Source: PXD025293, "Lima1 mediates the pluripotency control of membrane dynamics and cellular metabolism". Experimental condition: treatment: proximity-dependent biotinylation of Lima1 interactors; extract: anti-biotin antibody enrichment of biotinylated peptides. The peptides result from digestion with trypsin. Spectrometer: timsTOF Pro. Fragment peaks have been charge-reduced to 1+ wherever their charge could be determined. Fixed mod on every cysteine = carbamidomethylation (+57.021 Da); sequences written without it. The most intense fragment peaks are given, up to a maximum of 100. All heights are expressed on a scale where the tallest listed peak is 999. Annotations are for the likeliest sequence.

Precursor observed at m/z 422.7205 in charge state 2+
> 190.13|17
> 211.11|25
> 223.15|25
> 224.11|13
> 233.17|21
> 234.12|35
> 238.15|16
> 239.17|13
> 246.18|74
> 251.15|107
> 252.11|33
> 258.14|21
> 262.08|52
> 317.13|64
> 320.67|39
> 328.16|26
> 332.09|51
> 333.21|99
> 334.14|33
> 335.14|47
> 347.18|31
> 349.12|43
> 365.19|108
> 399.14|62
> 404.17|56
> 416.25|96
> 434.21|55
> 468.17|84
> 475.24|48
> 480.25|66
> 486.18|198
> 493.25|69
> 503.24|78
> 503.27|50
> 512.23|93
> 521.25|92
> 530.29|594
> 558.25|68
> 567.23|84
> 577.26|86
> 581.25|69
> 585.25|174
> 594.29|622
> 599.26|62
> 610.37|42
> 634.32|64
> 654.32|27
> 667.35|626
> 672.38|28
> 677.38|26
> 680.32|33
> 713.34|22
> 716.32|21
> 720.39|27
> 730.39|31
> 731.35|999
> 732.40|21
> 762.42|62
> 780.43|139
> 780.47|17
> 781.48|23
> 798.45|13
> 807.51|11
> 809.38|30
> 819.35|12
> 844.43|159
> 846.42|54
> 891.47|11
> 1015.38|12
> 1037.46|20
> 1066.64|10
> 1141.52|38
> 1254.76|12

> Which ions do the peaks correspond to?
333.21: y3+ +SVK | 480.25: y4+ +M[+15.9949] | 594.29: y5+ +N | 731.35: y6+ +H | 251.15: b2+ +IH | 365.19: b3+ +N | 512.23: b4+ +M[+15.9949] | 599.26: b5+ +S | 416.25: y4-CH4SO+ | 530.29: y5-CH4SO+ | 577.26: y5-NH3+ | 667.35: y6-CH4SO+ | 713.34: y6-H2O+ | 347.18: b3-H2O+ | 581.25: b5-H2O+ | 680.32: b6-H2O+ | 223.15: a2+ | 844.43: precursor+ | 334.14: internal M[+15.9949]SV | 349.12: internal NM[+15.9949]S | 399.14: internal HNM[+15.9949] | 486.18: internal HNM[+15.9949]S

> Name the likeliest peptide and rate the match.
{"IHNM[+15.9949]SVK": 0.99}

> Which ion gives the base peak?
Peak m/z 731.35 -> y6+: the last 6 residues (HNMSVK), charge 1+.

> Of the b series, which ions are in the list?
b2, b3, b4 and b5.